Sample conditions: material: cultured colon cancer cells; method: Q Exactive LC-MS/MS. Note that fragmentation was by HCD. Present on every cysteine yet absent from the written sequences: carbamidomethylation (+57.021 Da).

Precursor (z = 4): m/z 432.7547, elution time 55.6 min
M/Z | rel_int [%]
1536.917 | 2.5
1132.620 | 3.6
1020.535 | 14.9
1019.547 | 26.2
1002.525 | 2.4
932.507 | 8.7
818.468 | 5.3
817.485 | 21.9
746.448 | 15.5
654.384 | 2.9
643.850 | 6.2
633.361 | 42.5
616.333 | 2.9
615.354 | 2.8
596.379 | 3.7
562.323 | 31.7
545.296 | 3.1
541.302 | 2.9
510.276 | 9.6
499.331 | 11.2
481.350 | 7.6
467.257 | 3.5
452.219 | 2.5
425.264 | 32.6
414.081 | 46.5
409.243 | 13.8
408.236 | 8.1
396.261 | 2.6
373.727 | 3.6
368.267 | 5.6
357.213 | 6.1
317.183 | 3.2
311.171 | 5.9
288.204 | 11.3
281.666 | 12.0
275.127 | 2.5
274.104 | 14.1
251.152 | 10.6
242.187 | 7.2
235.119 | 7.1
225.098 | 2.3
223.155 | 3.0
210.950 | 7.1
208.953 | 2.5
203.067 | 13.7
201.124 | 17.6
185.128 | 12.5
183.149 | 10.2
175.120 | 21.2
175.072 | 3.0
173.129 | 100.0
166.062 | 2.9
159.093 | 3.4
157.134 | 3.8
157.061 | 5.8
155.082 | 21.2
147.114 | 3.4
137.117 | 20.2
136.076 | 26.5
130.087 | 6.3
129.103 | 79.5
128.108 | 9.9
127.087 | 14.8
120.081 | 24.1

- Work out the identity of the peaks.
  [(175.12, "y1"), (288.20, "y2"), (425.26, "y3"), (562.32, "y4"), (281.67, "y4^2+"), (633.36, "y5"), (317.18, "y5^2+"), (746.45, "y6"), (373.73, "y6^2+"), (817.49, "y7"), (409.24, "y7^2+"), (932.51, "y8"), (1019.55, "y9"), (510.28, "y9^2+"), (1132.62, "y10"), (643.85, "y12^2+"), (201.12, "b2"), (499.33, "b5"), (596.38, "b6"), (408.24, "y3-NH3"), (545.30, "y4-NH3"), (616.33, "y5-NH3"), (1002.53, "y9-NH3"), (173.13, "a2"), (127.09, "int GP-CO"), (155.08, "int GP"), (157.13, "int AL-CO"), (175.07, "int SD-CO"), (185.13, "int AL"), (203.07, "int SD"), (223.16, "int HL-CO"), (242.19, "int LK"), (251.15, "int HL"), (274.10, "int SDA"), (275.13, "int HH"), (396.26, "int LKGP")]

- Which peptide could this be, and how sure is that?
  SILKGPISDALAHHLR
Probability: 0.99

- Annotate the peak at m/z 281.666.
  m/z 281.666: y4^2+, the last 4 residues (HHLR), charge 2+.

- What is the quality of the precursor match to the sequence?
  Theoretical m/z = 432.7533, thus error = +3.2 ppm.

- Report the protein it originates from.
  Activity-dependent neuroprotector homeobox protein (ADNP, Q9H2P0), residues 629 to 644.